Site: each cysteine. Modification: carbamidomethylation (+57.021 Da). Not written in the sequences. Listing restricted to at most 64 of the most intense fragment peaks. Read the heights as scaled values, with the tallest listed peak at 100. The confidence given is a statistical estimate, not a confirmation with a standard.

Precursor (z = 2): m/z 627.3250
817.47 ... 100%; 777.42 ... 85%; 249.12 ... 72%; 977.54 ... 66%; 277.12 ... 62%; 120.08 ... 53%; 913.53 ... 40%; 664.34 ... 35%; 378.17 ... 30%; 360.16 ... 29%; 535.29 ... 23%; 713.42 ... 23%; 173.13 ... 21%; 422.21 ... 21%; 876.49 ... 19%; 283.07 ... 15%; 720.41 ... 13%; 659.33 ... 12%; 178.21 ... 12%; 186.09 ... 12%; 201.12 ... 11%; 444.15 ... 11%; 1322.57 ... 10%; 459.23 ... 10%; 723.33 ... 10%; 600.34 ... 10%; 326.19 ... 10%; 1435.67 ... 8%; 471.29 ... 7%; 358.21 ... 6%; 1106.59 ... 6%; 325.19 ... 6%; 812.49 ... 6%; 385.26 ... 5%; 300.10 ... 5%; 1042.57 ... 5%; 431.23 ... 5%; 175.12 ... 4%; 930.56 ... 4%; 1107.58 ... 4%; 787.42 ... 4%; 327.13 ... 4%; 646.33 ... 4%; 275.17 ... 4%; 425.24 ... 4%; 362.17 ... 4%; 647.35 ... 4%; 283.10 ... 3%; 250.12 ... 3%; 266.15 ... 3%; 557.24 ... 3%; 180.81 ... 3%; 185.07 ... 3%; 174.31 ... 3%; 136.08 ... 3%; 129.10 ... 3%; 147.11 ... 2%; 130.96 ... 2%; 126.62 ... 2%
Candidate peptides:
1. FETVLELM[Oxidation]QK - 0.99
Precursor mass error: -1.5 ppm | Explained intensity: 68% | Cleavages seen: 9 of 9 | Precursor neutral mass: 1252.635 Da | Residues whose order the peaks leave open: none
Peaks accounted for:
817.47 ... 100% n/a; 777.42 ... 85% y6; 249.12 ... 72% a2; 977.54 ... 66% y8; 277.12 ... 62% b2; 120.08 ... 53% immonium F; 913.53 ... 40% y8-64; 664.34 ... 35% y5; 378.17 ... 30% b3; 360.16 ... 29% b3-18; 535.29 ... 23% y4; 713.42 ... 23% y6-64; 173.13 ... 21% int. TV-28; 422.21 ... 21% y3; 876.49 ... 19% y7; 283.07 ... 15% n/a; 720.41 ... 13% n/a; 659.33 ... 12% n/a; 178.21 ... 12% n/a; 186.09 ... 12% n/a; 201.12 ... 11% int. TV; 444.15 ... 11% n/a; 1322.57 ... 10% n/a; 459.23 ... 10% b4-18; 723.33 ... 10% n/a; 600.34 ... 10% y5-64; 326.19 ... 10% n/a; 1435.67 ... 8% n/a; 471.29 ... 7% y4-64; 358.21 ... 6% y3-64; 1106.59 ... 6% y9; 325.19 ... 6% n/a; 812.49 ... 6% y7-64; 385.26 ... 5% n/a; 300.10 ... 5% n/a; 1042.57 ... 5% n/a; 431.23 ... 5% n/a; 175.12 ... 4% n/a; 930.56 ... 4% n/a; 1107.58 ... 4% n/a; 787.42 ... 4% n/a; 327.13 ... 4% n/a; 646.33 ... 4% y5-18; 275.17 ... 4% y2; 425.24 ... 4% n/a; 362.17 ... 4% n/a; 647.35 ... 4% n/a; 283.10 ... 3% n/a; 250.12 ... 3% n/a; 266.15 ... 3% n/a; 557.24 ... 3% n/a; 180.81 ... 3% n/a; 185.07 ... 3% n/a; 174.31 ... 3% n/a; 136.08 ... 3% n/a; 129.10 ... 3% y1-18; 147.11 ... 2% y1; 130.96 ... 2% n/a; 126.62 ... 2% n/a

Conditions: Species listed for the study: Spodoptera frugiperda and Trichoplusia ni. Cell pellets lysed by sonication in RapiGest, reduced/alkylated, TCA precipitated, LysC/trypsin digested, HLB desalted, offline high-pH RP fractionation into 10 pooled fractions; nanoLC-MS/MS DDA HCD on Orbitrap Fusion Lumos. Sample conditions: strain: High Five; material: cells; extract: tryptic peptides, high pH reversed-phase prefractionated; method: MaxQuant Andromeda peak list, HCD FTMS. The proteins underwent trypsin digestion. Where isotope peaks gave a fragment's charge, it was converted to its singly charged m/z.